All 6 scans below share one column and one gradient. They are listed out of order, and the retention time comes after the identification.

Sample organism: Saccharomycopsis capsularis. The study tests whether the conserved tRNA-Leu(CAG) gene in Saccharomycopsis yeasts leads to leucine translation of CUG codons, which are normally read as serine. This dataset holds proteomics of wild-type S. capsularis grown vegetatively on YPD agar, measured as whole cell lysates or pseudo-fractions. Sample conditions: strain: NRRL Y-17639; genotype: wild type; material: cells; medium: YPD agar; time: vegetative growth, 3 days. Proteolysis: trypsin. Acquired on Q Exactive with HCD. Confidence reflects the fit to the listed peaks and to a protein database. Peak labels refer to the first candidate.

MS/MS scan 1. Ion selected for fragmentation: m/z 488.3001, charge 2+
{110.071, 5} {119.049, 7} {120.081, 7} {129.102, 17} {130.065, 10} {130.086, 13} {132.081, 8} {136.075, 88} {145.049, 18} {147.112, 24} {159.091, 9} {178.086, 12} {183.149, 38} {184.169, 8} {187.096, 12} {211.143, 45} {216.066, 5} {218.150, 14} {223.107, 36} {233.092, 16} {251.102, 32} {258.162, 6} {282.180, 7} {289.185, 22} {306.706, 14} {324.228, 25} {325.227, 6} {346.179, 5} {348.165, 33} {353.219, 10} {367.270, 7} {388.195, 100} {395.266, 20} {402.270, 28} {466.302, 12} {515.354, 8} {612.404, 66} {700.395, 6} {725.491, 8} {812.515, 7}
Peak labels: 129.102 -> y1-H2O, 130.086 -> y1-NH3, 136.075 -> immonium Y, 147.112 -> y1, 183.149 -> internal IP-CO, 211.143 -> internal IP, 218.150 -> y2, 223.107 -> a2, 233.092 -> b2-H2O, 251.102 -> b2, 289.185 -> y3, 306.706 -> y6²⁺, 324.228 -> internal IPI, 346.179 -> b3-H2O, 395.266 -> internal PIIA, 402.270 -> y4, 466.302 -> internal PIIAA, 515.354 -> y5, 612.404 -> y6, 725.491 -> y7, 812.515 -> y8
Putative peptide: YSIPIIAAK (prob. 0.90)
Retention time: 87.2 min

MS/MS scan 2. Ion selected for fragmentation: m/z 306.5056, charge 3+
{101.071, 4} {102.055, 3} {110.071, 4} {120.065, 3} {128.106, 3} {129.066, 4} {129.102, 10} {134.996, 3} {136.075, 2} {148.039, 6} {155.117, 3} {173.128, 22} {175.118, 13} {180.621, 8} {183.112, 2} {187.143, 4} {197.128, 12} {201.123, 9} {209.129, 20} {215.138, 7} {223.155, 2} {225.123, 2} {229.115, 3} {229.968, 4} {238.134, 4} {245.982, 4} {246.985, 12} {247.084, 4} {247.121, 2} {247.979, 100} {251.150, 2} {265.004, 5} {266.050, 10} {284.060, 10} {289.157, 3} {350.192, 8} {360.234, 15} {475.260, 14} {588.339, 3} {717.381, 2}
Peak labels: 102.055 -> immonium E, 173.128 -> a2, 175.118 -> y1, 180.621 -> y3²⁺, 183.112 -> b2-H2O, 201.123 -> b2, 238.134 -> y4²⁺, 350.192 -> y6-H2O²⁺, 360.234 -> y3, 475.260 -> y4, 588.339 -> y5, 717.381 -> y6
Putative peptide: TVEIDGKR (prob. 0.99)
Retention time: 13.2 min

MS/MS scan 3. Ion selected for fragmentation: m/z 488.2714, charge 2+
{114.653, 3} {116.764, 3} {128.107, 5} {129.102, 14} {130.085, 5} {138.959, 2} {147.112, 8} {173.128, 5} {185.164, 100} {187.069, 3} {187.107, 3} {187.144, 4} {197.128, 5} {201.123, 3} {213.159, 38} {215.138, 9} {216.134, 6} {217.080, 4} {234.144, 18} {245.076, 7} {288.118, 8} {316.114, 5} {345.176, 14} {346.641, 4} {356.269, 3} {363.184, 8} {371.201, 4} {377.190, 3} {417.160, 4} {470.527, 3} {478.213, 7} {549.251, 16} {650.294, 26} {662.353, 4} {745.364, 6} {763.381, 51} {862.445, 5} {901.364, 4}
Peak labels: 129.102 -> y1-H2O, 130.085 -> y1-NH3, 147.112 -> y1, 185.164 -> a2, 187.069 -> internal AD, 187.144 -> internal IT-CO, 197.128 -> internal IT-H2O, 213.159 -> b2, 215.138 -> internal IT, 216.134 -> y2-H2O, 217.080 -> internal ES, 234.144 -> y2, 245.076 -> internal DE, 288.118 -> internal TAD, 316.114 -> internal ADE, 345.176 -> y3-H2O, 363.184 -> y3, 417.160 -> internal TADE, 478.213 -> y4, 549.251 -> y5, 650.294 -> y6, 745.364 -> y7-H2O, 763.381 -> y7, 862.445 -> y8
Putative peptide: IVITADESK (prob. 0.99)
Retention time: 33.6 min

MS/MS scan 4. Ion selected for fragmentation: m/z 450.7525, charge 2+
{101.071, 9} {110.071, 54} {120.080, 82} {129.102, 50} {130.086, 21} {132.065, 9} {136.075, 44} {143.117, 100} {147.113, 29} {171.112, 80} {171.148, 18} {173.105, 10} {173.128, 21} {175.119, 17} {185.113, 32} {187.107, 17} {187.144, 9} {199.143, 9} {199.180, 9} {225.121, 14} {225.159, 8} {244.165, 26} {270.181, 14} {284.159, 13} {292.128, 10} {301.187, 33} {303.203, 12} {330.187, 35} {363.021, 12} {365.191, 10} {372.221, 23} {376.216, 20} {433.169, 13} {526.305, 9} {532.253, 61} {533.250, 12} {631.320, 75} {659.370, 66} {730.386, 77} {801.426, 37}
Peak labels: 129.102 -> y1-H2O, 130.086 -> y1-NH3, 143.117 -> a2, 147.113 -> y1, 171.112 -> b2, 171.148 -> internal VV-CO, 199.143 -> internal VV, 244.165 -> y2, 270.181 -> b3, 284.159 -> y3-NH3, 301.187 -> y3, 372.221 -> y4, 532.253 -> y5, 631.320 -> y6, 730.386 -> y7, 801.426 -> y8
Putative peptide: VAVVC[Carbamidomethyl]AGPK (prob. 0.99)
Retention time: 25.8 min

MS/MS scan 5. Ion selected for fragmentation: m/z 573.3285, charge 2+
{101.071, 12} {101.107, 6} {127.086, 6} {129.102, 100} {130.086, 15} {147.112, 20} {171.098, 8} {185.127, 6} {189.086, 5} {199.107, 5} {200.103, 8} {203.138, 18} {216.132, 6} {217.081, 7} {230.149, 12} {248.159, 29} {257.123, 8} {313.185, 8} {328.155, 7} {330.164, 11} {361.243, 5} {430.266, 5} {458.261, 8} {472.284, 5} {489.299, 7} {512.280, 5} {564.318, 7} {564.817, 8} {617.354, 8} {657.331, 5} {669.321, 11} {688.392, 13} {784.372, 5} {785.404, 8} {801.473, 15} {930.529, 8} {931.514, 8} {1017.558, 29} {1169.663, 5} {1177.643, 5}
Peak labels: 101.071 -> immonium Q, 101.107 -> a1, 129.102 -> y1-H2O, 130.086 -> y1-NH3, 147.112 -> y1, 185.127 -> internal LA, 189.086 -> internal SE-CO, 199.107 -> b2-NH3, 200.103 -> internal AQ, 216.132 -> b2, 217.081 -> internal SE, 230.149 -> y2-H2O, 248.159 -> y2, 257.123 -> internal QQ, 313.185 -> internal LAQ, 328.155 -> b3-NH3, 330.164 -> internal SEL, 361.243 -> y3, 430.266 -> a4, 458.261 -> b4, 472.284 -> y4-NH3, 489.299 -> y4, 512.280 -> b5-NH3, 564.318 -> parent-H2O²⁺, 564.817 -> parent-NH3²⁺, 617.354 -> y5, 688.392 -> y6, 785.404 -> b7, 801.473 -> y7, 930.529 -> y8, 1017.558 -> y9
Putative peptide: KSELAQQITK (prob. 0.99)
Retention time: 22.7 min

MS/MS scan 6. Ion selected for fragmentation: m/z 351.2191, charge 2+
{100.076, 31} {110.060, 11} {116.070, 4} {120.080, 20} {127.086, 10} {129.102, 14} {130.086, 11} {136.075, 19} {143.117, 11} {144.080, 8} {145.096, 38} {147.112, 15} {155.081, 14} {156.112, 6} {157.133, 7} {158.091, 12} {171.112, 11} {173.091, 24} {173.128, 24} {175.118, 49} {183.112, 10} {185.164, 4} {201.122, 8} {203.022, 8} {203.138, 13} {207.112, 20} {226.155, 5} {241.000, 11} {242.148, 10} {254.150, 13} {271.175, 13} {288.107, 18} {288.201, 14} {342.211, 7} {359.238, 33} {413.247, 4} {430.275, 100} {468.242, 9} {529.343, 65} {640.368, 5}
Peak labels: 143.117 -> internal VA-CO, 145.096 -> a2, 155.081 -> b2-H2O, 158.091 -> y1-NH3, 171.112 -> internal VA, 173.091 -> b2, 173.128 -> internal TV-CO, 175.118 -> y1, 183.112 -> internal TV-H2O, 201.122 -> internal TV, 242.148 -> internal VAA, 254.150 -> b3-H2O, 271.175 -> y2-NH3, 288.201 -> y2, 342.211 -> parent-H2O²⁺, 359.238 -> y3, 413.247 -> y4-NH3, 430.275 -> y4, 529.343 -> y5
Putative peptide: ATVAALR (prob. 0.99)
Retention time: 22.6 min